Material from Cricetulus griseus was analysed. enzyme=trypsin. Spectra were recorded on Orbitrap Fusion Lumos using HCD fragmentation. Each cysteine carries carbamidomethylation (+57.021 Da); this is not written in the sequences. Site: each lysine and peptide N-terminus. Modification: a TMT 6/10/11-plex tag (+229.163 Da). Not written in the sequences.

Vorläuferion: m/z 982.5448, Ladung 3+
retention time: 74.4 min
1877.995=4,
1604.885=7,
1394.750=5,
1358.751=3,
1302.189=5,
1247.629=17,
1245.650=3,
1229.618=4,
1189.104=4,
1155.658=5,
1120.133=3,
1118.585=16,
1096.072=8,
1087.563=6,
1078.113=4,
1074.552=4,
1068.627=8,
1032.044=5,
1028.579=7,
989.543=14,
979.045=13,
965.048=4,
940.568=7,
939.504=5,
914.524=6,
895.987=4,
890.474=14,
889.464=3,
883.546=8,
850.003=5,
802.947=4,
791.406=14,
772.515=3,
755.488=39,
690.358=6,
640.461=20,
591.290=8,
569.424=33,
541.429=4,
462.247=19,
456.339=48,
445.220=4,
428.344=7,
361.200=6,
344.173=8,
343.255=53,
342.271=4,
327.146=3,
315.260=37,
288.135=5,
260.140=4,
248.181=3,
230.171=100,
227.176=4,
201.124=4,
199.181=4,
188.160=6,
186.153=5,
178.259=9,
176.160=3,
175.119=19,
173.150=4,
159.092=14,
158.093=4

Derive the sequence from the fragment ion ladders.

Converting the precursor at m/z 982.5448 (3+) to neutral mass gives 2944.613 Da.

y series from the C-terminal end, starting value H2O + H+ (19.018):
y1 175.119: +156.101 = R
y2 361.200: +186.081 = W
y3 462.247: +101.047 = T
y4 591.290: +129.043 = E
y5 690.358: +99.068 = V
y6 791.406: +101.048 = T
y7 890.474: +99.068 = V
y8 989.543: +99.069 = V
y9 1118.585: +129.042 = E
y10 1247.629: +129.044 = E
y11 1604.885: +357.256 = K(+229.16)
y13 1877.995: +273.110 = a gap (could be C(+57.02) + L/I, or S + W, in either order)
Taking the last y ion from MH+ leaves 1067.62 = a gap (residues unknown)

In the b series, reading runs from the N-terminus and begins at a proton (1.007):
b1 343.255: +342.248 = L/I with the terminal +229.16
b2 456.339: +113.084 = L/I
b3 569.424: +113.085 = L/I
b4 640.461: +71.037 = A
b5 755.488: +115.027 = D
b6 883.546: +128.058 = Q
b7 940.568: +57.022 = G
b8 1068.627: +128.059 = Q
b9 1155.658: +87.031 = S

The complement of y 1604.885 lies 186.08 from b 1155.658: W

Peptide match ILLADQGQSWKEEVVTVETWR; calc. mass 2944.606 Da. The mass differences alone cannot distinguish L from I.

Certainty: confident, 99%
What each peak is:
158.09 y1-NH3
159.09 imm W
175.12 y1
199.18 LL-CO internal
201.12 VT internal
227.18 LL internal
230.17 cleaved tag
260.14 TW-CO internal
288.14 TW internal
315.26 a1
343.26 b1
344.17 y2-NH3
361.20 y2
428.34 a2
445.22 y3-NH3
456.34 b2
462.25 y3
541.43 a3
569.42 b3
591.29 y4
640.46 b4
690.36 y5
755.49 b5
791.41 y6
802.95 y11^2+
850.00 b11^2+
883.55 b6
890.47 y7
895.99 y12^2+
914.52 b12^2+
939.50 y13^2+
940.57 b7
979.05 b13^2+
989.54 y8
1028.58 b14^2+
1032.04 y15^2+
1068.63 b8
1078.11 b15^2+
1087.56 y16-NH3^2+
1096.07 y16^2+
1118.59 y9
1120.13 b16-NH3^2+
1155.66 b9
1189.10 y18^2+
1229.62 y10-H2O
1245.65 y19^2+
1247.63 y10
1302.19 y20^2+
1604.89 y11
1878.00 y13